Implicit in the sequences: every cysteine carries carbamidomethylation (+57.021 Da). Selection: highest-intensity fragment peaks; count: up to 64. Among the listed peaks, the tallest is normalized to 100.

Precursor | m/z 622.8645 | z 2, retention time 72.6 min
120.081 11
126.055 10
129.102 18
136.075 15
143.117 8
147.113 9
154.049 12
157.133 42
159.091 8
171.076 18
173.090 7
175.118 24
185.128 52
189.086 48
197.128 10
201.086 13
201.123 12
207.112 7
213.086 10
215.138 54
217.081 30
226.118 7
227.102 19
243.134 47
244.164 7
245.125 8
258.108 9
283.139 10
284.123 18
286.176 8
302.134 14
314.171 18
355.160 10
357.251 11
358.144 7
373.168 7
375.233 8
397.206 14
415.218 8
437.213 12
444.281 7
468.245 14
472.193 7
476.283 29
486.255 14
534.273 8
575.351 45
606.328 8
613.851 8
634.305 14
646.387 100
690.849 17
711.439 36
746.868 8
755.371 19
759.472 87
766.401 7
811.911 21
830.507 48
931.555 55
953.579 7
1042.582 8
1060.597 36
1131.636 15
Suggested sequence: LAETAIAVTLSR - almost certain, 99%
Mods: none; Elemental formula: C54H97N15O18; Monoisotopic mass: 1243.7136 Da; Mass error: +0.7 ppm; Share of listed intensity explained: 61%; Bond coverage: 10 of 11; Precursor neutral mass: 1243.714 Da
Annotated peaks:
157.133 a2
173.090 int. TA
175.118 y1
185.128 b2
197.128 int. TL-H2O
201.086 int. AE
201.123 int. VT
215.138 int. TL
245.125 y2-NH3
284.123 int. AET-H2O
286.176 a3
302.134 int. AET
314.171 b3
373.168 int. AETA
375.233 y3
397.206 b4-H2O
415.218 b4
468.245 b5-H2O
476.283 y4
486.255 b5
575.351 y5
613.851 precursor-H2O++
646.387 y6
759.472 y7
830.507 y8
931.555 y9
1042.582 y10-H2O
1060.597 y10
1131.636 y11

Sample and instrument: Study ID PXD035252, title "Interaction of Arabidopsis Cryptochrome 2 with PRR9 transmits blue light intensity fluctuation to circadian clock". organism=Arabidopsis thaliana. Two-week-old PRR9:PRR9-GFP seedlings, 5 h blue light; GFP-Trap immunoprecipitation, on-bead trypsin digestion; 20 cm EASY-Spray C18 nanoLC, 75 min gradient; Orbitrap Fusion Lumos DDA with HCD; Proteome Discoverer 2.4 with phosphorylation as variable modification. Conditions of this sample: genotype: PRR9:PRR9-GFP transgenic; material: seedlings; treatment: blue light 40 µmol m-2 s-1; time: 5 h blue light from ZT0 (ZT5); medium: MS medium with 3% sucrose; extract: GFP-Trap immunoprecipitation of PRR9-GFP, on-bead trypsin digest. Proteins were proteolysed with trypsin. MS instrument: Orbitrap Fusion Lumos | fragmentation: HCD.